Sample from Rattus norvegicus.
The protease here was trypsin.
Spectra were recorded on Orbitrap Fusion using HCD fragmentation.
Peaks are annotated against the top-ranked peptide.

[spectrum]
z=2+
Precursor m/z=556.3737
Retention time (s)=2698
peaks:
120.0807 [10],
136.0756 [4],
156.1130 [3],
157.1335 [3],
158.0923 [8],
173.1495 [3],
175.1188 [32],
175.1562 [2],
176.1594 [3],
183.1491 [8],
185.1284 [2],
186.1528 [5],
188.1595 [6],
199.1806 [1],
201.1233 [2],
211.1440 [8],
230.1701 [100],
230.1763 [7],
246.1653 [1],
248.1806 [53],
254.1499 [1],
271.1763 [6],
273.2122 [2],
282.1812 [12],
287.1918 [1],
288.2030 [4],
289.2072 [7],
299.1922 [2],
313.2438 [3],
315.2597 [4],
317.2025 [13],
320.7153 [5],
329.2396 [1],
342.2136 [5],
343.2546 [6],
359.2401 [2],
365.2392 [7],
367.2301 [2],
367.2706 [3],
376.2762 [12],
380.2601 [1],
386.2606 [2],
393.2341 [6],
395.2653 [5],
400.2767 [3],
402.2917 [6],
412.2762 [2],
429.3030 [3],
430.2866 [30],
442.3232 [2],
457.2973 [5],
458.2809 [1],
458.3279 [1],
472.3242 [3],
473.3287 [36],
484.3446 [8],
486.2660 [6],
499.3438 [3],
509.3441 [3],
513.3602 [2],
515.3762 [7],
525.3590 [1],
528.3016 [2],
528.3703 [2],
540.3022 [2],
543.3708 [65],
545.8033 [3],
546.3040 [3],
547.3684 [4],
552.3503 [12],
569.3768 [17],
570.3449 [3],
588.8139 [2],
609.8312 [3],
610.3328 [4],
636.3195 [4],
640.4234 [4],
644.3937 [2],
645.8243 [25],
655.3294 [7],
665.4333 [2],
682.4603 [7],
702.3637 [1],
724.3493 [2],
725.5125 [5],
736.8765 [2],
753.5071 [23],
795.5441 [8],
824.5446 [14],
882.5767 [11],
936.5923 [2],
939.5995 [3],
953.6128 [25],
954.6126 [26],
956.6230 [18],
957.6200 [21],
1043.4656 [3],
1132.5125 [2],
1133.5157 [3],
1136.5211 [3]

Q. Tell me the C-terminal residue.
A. Arginine, i.e. R.

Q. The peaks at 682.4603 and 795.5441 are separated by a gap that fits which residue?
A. It works out to 113.0838, which fits leucine or isoleucine (L/I) (residue mass 113.0841).

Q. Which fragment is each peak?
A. [(158.0923, "y1-NH3+"), (175.1188, "y1+"), (230.1701, "cleaved tag"), (271.1763, "y2-NH3+"), (282.1812, "int(PLA)"), (288.2030, "y2+"), (289.2072, "a1+"), (317.2025, "b1+"), (342.2136, "y3-NH3+"), (359.2401, "y3+"), (395.2653, "int(LPLA)"), (402.2917, "a2+"), (412.2762, "b2-H2O+"), (430.2866, "b2+"), (472.3242, "y4+"), (515.3762, "a3+"), (525.3590, "b3-H2O+"), (543.3708, "b3+"), (547.3684, "parent-H2O++"), (552.3503, "y5-NH3+"), (569.3768, "y5+"), (640.4234, "b4+"), (665.4333, "y6-NH3+"), (682.4603, "y6+"), (725.5125, "a5+"), (753.5071, "b5+"), (795.5441, "y7+"), (824.5446, "b6+")]

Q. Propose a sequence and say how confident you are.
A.
1. [TMT6plex]-SLLPLALR: secure, 99%

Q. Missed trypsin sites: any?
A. The peptide contains none.

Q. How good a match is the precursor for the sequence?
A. Taking 556.3737 as the calculated m/z, the error equals +0.1 ppm.

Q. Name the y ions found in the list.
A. y1, y2, y3, y4, y5, y6 and y7.

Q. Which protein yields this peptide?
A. Junctophilin-4 (Jph4, Q69FB3), residues 347 to 354.